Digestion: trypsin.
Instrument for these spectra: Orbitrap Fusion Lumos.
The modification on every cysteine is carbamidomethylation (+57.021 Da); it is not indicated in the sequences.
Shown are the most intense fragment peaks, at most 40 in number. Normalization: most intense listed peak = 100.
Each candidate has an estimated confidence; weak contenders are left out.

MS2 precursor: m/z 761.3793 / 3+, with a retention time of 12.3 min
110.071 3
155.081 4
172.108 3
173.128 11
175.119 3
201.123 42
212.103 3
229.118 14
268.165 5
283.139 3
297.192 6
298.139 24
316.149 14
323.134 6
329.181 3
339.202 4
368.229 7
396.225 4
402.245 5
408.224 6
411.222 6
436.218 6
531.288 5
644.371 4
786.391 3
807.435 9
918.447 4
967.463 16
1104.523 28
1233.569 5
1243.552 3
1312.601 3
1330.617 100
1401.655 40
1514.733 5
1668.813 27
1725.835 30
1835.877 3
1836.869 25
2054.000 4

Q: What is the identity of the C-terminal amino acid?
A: R (arginine).

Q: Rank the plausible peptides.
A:
- DISLQGPGLAPEHCYIENLR - 99%

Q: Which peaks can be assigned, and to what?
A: 1330.617 y10, 201.123 a2, 1401.655 y11, 1725.835 y15, 1104.523 y8, 1668.813 y14, 1836.869 y16-NH3, 298.139 b3-H2O, 967.463 y7, 229.118 b2, 316.149 b3, 807.435 y6, 411.222 b4-H2O, 268.165 PGL internal, 531.288 y4, 402.245 y3, 1514.733 y12, 1233.569 y9, 918.447 y16-H2O++, 2054.000 y18, 396.225 LQGP internal, 155.081 GP internal, 644.371 y5, 339.202 PGLA internal, 786.391 y13++, 212.103 GPG internal, 175.119 y1, 283.139 QGP internal, 1835.877 y16-H2O, 329.181 SLQ internal, 110.071 Imm-H, 1312.601 y10-H2O

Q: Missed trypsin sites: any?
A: No.

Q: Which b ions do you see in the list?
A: b2 and b3.

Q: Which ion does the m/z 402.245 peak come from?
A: The m/z 402.245 peak is y3, meaning the last 3 residues (NLR), charge 1+.